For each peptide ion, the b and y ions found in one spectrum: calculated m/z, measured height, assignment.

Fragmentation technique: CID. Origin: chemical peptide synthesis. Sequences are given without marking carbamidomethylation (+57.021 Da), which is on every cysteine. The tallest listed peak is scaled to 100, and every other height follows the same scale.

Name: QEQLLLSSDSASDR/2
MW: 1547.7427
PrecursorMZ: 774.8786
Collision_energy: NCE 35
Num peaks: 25
258.1085 3 b2
369.1566 14 y7^2+
377.1779 6 y3
386.1670 5 b3
448.2150 4 y4
499.2511 6 b4
535.2471 10 y5
612.3351 13 b5
646.3281 3 y12^2+
650.2740 13 y6
710.8494 2 y13^2+
725.4192 23 b6
737.3060 33 y7
812.4512 7 b7
824.3381 100 y8
899.4833 3 b8
937.4221 66 y9
1014.5102 4 b9
1050.5062 25 y10
1101.5422 2 b10
1163.5902 8 y11
1172.5793 3 b11
1259.6113 1 b12
1291.6488 6 y12
1374.6383 2 b13

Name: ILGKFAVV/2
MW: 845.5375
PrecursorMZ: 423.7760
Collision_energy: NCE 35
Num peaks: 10
217.1547 2 y2
227.1754 35 b2
282.1812 1 y5^2+
310.6920 2 y6^2+
365.2365 12 b7^2+
367.2340 15 y7^2+
620.3766 100 y6
630.3973 3 b6
729.4658 29 b7
733.4607 9 y7

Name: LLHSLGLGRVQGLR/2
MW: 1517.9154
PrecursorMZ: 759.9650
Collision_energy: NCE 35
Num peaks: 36
227.1754 3 b2
288.2030 6 y2
345.2245 19 y3
364.2343 67 b3
367.7316 8 b7^2+
393.2407 6 y7^2+
396.2423 3 b8^2+
449.7827 3 y8^2+
451.2664 33 b4
473.2831 28 y4
474.2929 17 b9^2+
478.2934 11 y9^2+
523.8271 8 b10^2+
534.8354 17 y10^2+
564.3504 36 b5
572.3515 64 y5
578.3515 36 y11^2+
587.8564 11 b11^2+
616.3671 64 b12^2+
621.3719 42 b6
646.8809 69 y12^2+
672.9092 33 b13^2+
703.4230 53 y13^2+
728.4526 92 y6
734.4559 56 b7
785.4741 14 y7
791.4774 11 b8
898.5581 14 y8
947.5785 42 b9
955.5796 33 y9
1046.6470 19 b10
1068.6637 19 y10
1155.6957 14 y11
1174.7054 22 b11
1231.7269 17 b12
1344.8110 100 b13

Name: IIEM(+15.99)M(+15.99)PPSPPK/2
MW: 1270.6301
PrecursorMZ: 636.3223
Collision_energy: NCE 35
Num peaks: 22
227.1754 12 b2
244.1656 11 y2
341.2183 100 y3
356.2180 6 b3
385.1993 2 y7^2+
428.2504 5 y4
458.7170 3 y8^2+
503.2534 7 b4
523.2383 53 y9^2+
525.3031 6 y5
579.7803 22 y10^2+
622.3559 67 y6
650.2888 18 b5
747.3416 4 b6
769.3913 18 y7
844.3943 2 b7
916.4267 22 y8
931.4263 72 b8
1028.4791 6 b9
1045.4692 49 y9
1125.5319 4 b10
1158.5533 2 y10

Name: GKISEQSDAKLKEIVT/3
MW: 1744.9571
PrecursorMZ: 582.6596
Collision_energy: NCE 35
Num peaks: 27
186.1237 9 b2
219.1339 3 y2
299.2078 8 b3
386.2398 3 b4
415.7709 2 y7^2+
423.2036 2 b8^2+
451.2895 31 y8^2+
458.7222 2 b9^2+
515.2824 5 b5
522.7697 2 b10^2+
552.3190 2 y10^2+
589.3555 2 y5
616.3483 7 y11^2+
643.3409 8 b6
680.8696 7 y12^2+
702.4396 8 y6
707.8804 11 b13^2+
724.3856 55 y13^2+
730.3730 2 b7
764.4225 29 b14^2+
780.9276 100 y14^2+
813.9567 71 b15^2+
830.5346 1 y7
845.4000 31 b8
901.5717 1 y8
916.4371 6 b9
1044.5320 1 b10

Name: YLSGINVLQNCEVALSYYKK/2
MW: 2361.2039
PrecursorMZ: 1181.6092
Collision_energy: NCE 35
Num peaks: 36
421.2082 4 b4
438.2711 12 y3
534.2922 10 b5
601.3344 22 y4
630.8183 5 y10^2+
648.3351 8 b6
688.3665 44 y5
747.4036 22 b7
751.8690 4 y12^2+
801.4505 31 y6
808.4111 3 y13^2+
857.9453 13 y14^2+
860.4876 16 b8
872.4876 71 y7
914.9667 29 y15^2+
971.5560 52 y8
988.5462 23 b9
1000.0195 36 y17^2+
1043.5355 83 y18^2+
1100.0775 18 y19^2+
1100.5986 27 y9
1102.5891 22 b10
1108.5564 14 b19^2+
1260.6293 30 y10
1262.6198 11 b11
1374.6722 77 y11
1391.6624 7 b12
1490.7308 15 b13
1502.7308 53 y12
1561.7679 5 b14
1615.8148 100 y13
1674.8519 12 b15
1714.8833 20 y14
1761.8840 6 b16
1828.9261 33 y15
1924.9473 2 b17

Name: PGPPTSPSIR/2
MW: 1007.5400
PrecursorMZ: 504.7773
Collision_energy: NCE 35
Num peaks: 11
155.0815 1 b2
252.1343 1 b3
379.2138 2 y7^2+
427.7402 100 y8^2+
456.2509 4 y9^2+
472.2878 2 y4
559.3198 1 y5
660.3675 2 y6
757.4203 12 y7
854.4730 2 y8
911.4945 4 y9

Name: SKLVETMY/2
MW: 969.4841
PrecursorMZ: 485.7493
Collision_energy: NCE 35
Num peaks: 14
182.0812 42 y1
216.1343 12 b2
313.1216 13 y2
329.2183 6 b3
395.2124 23 b7^2+
414.1693 27 y3
428.2867 100 b4
442.2333 2 y7^2+
543.2119 78 y4
557.3293 40 b5
642.2803 8 y5
658.3770 13 b6
755.3644 18 y6
789.4175 94 b7

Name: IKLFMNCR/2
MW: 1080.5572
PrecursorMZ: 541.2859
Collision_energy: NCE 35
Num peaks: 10
242.1863 18 b2
335.1496 2 y2
355.2704 11 b3
449.1925 7 y3
484.7439 30 y7^2+
502.3388 4 b4
580.2330 15 y4
633.3793 3 b5
727.3015 46 y5
840.3855 100 y6

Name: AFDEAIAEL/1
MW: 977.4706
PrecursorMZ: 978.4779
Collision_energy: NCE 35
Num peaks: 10
334.1397 1 b3
445.2657 3 y4
463.1823 3 b4
516.3028 4 y5
534.2195 10 b5
645.3454 4 y6
647.3035 27 b6
718.3406 32 b7
760.3723 4 y7
847.3832 100 b8

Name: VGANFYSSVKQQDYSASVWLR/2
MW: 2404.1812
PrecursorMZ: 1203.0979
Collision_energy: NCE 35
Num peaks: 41
474.2823 14 y3
489.2456 3 b5
573.3508 6 y4
652.3090 3 b6
660.3828 14 y5
676.8333 2 y11^2+
731.4199 10 y6
739.3409 2 b7
740.8808 2 y12^2+
790.4150 3 y13^2+
794.3755 2 b14^2+
818.4519 24 y7
826.3730 2 b8
833.9310 2 y14^2+
873.4101 2 b16^2+
877.4470 4 y15^2+
925.4414 6 b9
958.9787 9 y16^2+
981.5153 100 y8
1032.5129 13 y17^2+
1053.5364 6 b10
1089.5343 12 y18^2+
1096.5422 29 y9
1116.0420 2 b20^2+
1125.0529 9 y19^2+
1153.5636 10 y20^2+
1181.5950 15 b11
1224.6007 42 y10
1309.6536 10 b12
1352.6593 68 y11
1424.6804 43 b13
1480.7543 87 y12
1579.8228 20 y13
1587.7438 5 b14
1666.8547 25 y14
1674.7759 2 b15
1745.8130 3 b16
1753.8867 33 y15
1832.8450 2 b17
1916.9501 10 y16
1931.9133 6 b18

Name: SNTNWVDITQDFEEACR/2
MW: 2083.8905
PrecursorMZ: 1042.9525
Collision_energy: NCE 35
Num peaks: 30
335.1496 3 y2
406.1867 7 y3
535.2293 12 y4
603.2521 8 b5
634.7824 1 y10^2+
664.2719 15 y5
702.3206 10 b6
811.3403 16 y6
817.3475 7 b7
834.8698 2 y13^2+
891.8912 5 y14^2+
926.3672 29 y7
930.4316 18 b8
942.4150 10 y15^2+
999.4365 2 y16^2+
1031.4792 4 b9
1054.4258 19 y8
1155.4735 100 y9
1159.5378 6 b10
1268.5576 23 y10
1274.5648 5 b11
1383.5845 82 y11
1421.6332 4 b12
1482.6530 35 y12
1550.6758 6 b13
1668.7323 8 y13
1679.7184 4 b14
1750.7555 3 b15
1782.7751 3 y14
1910.7861 2 b16

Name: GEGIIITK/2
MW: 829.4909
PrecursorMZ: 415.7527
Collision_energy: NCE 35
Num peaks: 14
147.1128 2 y1
187.0713 36 b2
244.0928 3 b3
248.1605 8 y2
322.7207 1 y6^2+
357.1768 15 b4
361.2445 9 y3
387.2420 3 y7^2+
470.2609 5 b5
474.3286 31 y4
583.3450 5 b6
587.4127 5 y5
644.4341 100 y6
684.3926 4 b7